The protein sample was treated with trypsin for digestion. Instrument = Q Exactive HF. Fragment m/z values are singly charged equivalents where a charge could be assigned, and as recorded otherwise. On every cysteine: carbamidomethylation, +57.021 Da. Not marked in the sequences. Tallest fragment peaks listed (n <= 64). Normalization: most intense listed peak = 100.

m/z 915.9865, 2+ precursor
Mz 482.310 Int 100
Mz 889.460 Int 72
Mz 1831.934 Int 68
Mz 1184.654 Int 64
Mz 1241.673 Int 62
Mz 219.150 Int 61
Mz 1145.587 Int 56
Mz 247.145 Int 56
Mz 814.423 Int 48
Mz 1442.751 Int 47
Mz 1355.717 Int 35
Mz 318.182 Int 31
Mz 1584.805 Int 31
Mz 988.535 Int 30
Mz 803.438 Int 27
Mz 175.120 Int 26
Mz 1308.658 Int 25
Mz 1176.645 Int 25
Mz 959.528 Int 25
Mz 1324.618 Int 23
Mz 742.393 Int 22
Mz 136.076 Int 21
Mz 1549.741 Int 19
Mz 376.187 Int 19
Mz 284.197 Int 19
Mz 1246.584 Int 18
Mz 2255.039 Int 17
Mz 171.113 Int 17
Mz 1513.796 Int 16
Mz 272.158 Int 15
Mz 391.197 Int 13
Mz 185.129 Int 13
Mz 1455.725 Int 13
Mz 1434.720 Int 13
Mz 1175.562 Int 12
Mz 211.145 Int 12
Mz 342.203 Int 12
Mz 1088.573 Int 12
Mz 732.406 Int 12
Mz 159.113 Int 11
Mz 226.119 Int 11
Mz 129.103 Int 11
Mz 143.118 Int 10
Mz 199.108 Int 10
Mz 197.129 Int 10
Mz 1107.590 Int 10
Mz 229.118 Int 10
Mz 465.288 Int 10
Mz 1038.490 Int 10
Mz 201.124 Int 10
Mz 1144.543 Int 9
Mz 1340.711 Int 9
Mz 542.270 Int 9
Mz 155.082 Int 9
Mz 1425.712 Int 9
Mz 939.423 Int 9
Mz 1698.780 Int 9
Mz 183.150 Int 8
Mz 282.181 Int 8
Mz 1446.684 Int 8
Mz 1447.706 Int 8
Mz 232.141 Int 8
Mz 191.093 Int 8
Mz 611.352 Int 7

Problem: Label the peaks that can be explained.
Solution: {"143.12": "int. VA-CO", "155.08": "int. GP", "171.11": "int. VA", "175.12": "y(1)+", "183.15": "int. PI-CO", "197.13": "int. PV", "211.15": "int. PI", "219.15": "a(2)+", "247.15": "b(2)+", "318.18": "b(3)+", "482.31": "y(4)+", "611.35": "y(5)+", "742.39": "y(6)+", "889.46": "y(7)+", "988.54": "y(8)+", "1184.65": "y(10)+", "1241.67": "y(11)+", "1355.72": "y(12)+", "1425.71": "y(13)-NH3+", "1442.75": "y(13)+", "1513.80": "y(14)+"}

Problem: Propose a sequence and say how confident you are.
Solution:
  FVAASNGPVVFMEPPIR | 0.99

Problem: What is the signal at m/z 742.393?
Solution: The ion y(6)+ gives the peak at m/z 742.393; it corresponds to the last 6 residues (MEPPIR), charge 1+.